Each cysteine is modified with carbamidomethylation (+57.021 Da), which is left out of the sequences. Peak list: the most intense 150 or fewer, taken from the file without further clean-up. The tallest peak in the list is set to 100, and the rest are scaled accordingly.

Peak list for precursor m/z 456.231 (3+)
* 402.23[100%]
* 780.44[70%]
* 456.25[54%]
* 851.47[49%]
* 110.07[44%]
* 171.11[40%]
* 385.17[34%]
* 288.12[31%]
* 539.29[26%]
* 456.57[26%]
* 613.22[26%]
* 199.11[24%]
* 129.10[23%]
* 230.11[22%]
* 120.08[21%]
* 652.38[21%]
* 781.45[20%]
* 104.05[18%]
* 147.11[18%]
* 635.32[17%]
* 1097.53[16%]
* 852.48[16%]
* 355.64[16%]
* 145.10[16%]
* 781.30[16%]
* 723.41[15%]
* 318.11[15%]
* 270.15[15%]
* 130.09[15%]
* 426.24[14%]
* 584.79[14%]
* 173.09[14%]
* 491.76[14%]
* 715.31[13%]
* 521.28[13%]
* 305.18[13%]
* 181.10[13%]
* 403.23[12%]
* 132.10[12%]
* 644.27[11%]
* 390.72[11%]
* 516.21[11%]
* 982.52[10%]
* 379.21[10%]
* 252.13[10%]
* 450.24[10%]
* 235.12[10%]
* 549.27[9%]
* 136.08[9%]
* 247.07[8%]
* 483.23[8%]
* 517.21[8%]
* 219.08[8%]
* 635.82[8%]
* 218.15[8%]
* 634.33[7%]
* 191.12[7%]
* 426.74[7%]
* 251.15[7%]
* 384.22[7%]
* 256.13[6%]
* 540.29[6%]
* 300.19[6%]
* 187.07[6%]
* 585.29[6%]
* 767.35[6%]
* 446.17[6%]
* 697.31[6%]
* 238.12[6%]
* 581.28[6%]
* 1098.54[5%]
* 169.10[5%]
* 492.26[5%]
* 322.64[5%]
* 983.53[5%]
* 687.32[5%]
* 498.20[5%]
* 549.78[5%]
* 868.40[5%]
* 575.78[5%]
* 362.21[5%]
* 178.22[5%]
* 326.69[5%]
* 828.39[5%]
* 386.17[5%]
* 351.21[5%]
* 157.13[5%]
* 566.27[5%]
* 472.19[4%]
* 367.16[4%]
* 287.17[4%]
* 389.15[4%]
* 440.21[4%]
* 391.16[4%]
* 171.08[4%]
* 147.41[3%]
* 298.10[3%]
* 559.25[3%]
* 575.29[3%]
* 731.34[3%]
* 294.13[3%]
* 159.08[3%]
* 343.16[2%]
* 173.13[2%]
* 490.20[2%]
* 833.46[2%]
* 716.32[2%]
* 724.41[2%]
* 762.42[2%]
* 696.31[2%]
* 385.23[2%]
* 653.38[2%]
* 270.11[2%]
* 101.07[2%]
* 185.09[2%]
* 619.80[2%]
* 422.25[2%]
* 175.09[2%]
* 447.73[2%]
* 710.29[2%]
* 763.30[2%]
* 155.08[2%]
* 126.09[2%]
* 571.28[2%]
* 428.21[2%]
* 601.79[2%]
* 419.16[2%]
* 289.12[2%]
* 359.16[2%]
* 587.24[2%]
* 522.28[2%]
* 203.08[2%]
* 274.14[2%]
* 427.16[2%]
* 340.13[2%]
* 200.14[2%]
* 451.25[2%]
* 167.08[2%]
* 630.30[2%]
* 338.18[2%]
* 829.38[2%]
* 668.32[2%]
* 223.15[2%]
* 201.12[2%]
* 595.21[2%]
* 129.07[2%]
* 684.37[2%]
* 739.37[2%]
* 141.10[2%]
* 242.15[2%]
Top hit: PTADMAGALHPSAK
Confidence: near certain, 99%
Marked peaks:
y4 402.23
y8 780.44
y9 851.47
imm(H) 110.07
a2 171.11
b4 385.17
int TAD 288.12
y5 539.29
b2 199.11
y1-H2O 129.10
y6 652.38
y8 13C 781.45
imm(M) 104.05
y1 147.11
y13²⁺ 635.32
y11 1097.53
y9 13C 852.48
int TA-CO 145.10
y7 723.41
int ADM 318.11
y1-NH3 130.09
y9²⁺ 426.24
y12²⁺ 584.79
int TA 173.09
y10²⁺ 491.76
b8 715.31
y5-H2O 521.28
y3 305.18
b2-H2O 181.10
y4 13C 403.23
b7 644.27
y8²⁺ 390.72
b5 516.21
y10 982.52
int GALH 379.21
b3-H2O 252.13
int HP 235.12
y11²⁺ 549.27
int DM 247.07
b10²⁺ 483.23
b5 13C 517.21
int DM-CO 219.08
y13²⁺ 13C 635.82
y2 218.15
y9²⁺ 13C 426.74
int LH 251.15
y4-H2O 384.22
int PSA 256.13
y5 13C 540.29
int AD 187.07
y12²⁺ 13C 585.29
int PSA-H2O 238.12
y11 13C 1098.54
y10²⁺ 13C 492.26
y10 13C 983.53
a8 687.32
b5-H2O 498.20
y11²⁺ 13C 549.78
y12-H2O²⁺ 575.78
y7²⁺ 362.21
y6²⁺ 326.69
b9 828.39
b4 13C 386.17
b12-H2O²⁺ 566.27
b4-H2O 367.16
y3-H2O 287.17
int ADMA 389.15
a6 559.25
int SA 159.08
y9-H2O 833.46
b8 13C 716.32
y7 13C 724.41
y8-H2O 762.42
y4-H2O 13C 385.23
y6 13C 653.38
int TAD-H2O 270.11
int AG-CO 101.07
int PS 185.09
int MA-CO 175.09
int TA-H2O 155.08
int TADM 419.16
int TAD 13C 289.12
b6 587.24
y5-H2O 13C 522.28
int MA 203.08
y2-H2O 200.14
int PS-H2O 167.08
b9 13C 829.38
int LH-CO 223.15
y2-NH3 201.12
int AG 129.07
a3 242.15

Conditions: Recorded for this sample: run type: standard; material: synthetic tryptic peptide pool. For these measurements the instrument was Orbitrap Fusion ETD and fragmentation was done by HCD. Material: synthetic peptides.